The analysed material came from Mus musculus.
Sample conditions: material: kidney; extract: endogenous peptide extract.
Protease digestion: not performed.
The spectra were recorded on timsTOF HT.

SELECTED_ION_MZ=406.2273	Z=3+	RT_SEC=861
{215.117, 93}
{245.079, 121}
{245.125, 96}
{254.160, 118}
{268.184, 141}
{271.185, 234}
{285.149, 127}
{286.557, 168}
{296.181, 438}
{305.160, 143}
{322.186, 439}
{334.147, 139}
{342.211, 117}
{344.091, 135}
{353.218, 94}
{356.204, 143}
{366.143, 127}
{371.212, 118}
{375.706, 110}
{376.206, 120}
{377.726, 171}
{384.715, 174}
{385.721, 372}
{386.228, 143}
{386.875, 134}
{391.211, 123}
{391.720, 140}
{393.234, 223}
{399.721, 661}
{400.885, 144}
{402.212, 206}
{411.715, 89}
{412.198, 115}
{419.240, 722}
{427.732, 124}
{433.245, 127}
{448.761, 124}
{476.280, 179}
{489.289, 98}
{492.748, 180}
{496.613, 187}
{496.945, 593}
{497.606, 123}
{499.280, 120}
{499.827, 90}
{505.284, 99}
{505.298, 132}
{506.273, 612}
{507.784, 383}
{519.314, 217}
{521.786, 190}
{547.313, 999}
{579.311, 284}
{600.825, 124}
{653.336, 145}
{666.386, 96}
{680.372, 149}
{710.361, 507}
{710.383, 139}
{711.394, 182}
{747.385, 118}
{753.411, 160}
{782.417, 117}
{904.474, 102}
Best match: RRPPGFSPFR [very strong, 99%]
Modifications: none
Matched intensity: 45%
Order taken from the database: none
Peak annotations: [(245.125, "y4-17^2"), (254.160, "b4^2"), (296.181, "b2-17"), (305.160, "y2-17"), (322.186, "y2"), (356.204, "b6^2"), (391.211, "b7-17^2"), (393.234, "b3-17"), (399.721, "b7^2"), (402.212, "y3-17"), (419.240, "y3"), (506.273, "y4"), (521.786, "b9^2"), (547.313, "b5-17"), (653.336, "y5"), (710.361, "y6"), (711.394, "b6"), (904.474, "y8")]